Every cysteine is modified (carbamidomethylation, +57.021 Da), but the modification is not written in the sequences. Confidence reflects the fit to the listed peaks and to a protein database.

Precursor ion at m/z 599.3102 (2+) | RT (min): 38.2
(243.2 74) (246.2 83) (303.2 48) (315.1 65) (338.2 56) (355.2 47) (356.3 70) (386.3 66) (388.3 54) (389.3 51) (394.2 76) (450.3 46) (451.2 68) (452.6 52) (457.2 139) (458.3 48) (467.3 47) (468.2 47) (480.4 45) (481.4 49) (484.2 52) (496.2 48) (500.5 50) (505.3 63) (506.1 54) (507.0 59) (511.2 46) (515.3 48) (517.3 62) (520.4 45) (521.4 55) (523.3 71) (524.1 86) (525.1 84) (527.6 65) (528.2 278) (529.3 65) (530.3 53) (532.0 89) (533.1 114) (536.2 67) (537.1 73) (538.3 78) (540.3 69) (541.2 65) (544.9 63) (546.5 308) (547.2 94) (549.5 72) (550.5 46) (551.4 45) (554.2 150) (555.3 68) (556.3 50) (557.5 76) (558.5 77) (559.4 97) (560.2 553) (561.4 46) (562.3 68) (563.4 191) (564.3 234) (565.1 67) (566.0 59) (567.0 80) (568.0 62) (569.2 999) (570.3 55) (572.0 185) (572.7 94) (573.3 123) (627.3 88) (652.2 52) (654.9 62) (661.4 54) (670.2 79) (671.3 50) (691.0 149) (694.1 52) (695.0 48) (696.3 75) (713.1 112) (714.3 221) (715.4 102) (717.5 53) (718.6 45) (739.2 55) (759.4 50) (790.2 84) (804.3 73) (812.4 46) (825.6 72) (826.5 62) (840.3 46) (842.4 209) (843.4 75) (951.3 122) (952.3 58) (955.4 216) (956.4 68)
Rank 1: NQLQSVAAACK[Label:13C(6)15N(2)]
Match confidence: very high, 99%
PTMs: a heavy SILAC label on K11
Matched intensity: 21%
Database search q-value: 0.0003
Measured neutral mass: 1196.606 Da
Annotation:
| m/z | ion |
|---|---|
| 315.1 | y(2) |
| 338.2 | b(3)-H2O |
| 457.2 | y(4) |
| 458.3 | y(4) M+1 |
| 484.2 | b(4) |
| 511.2 | y(5)-NH3 |
| 528.2 | y(5) |
| 529.3 | y(5) M+1 |
| 554.2 | b(5)-NH3 |
| 555.3 | b(5)-NH3 M+1 |
| 627.3 | y(6) |
| 714.3 | y(7) |
| 715.4 | y(7) M+1 |
| 812.4 | b(8) |
| 842.4 | y(8) |
| 843.4 | y(8) M+1 |
| 955.4 | y(9) |
| 956.4 | y(9) M+1 |

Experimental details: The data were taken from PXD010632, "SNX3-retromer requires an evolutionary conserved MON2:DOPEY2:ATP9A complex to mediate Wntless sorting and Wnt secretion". The sample material stems from Homo sapiens. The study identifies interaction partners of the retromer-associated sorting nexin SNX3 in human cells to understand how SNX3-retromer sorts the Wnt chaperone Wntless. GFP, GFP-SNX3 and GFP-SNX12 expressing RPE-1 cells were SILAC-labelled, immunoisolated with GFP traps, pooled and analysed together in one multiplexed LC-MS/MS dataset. Sample details: strain: RPE-1; material: cell lysate; extract: GFP nanotrap immunoprecipitation; silac channels: GFP (light), GFP-SNX3 (medium), GFP-SNX12 (heavy). The proteins had been digested by trypsin. Which instrument and fragmentation? LTQ Orbitrap Velos and CID. MS2 resolution: low (0.5 m/z tolerance).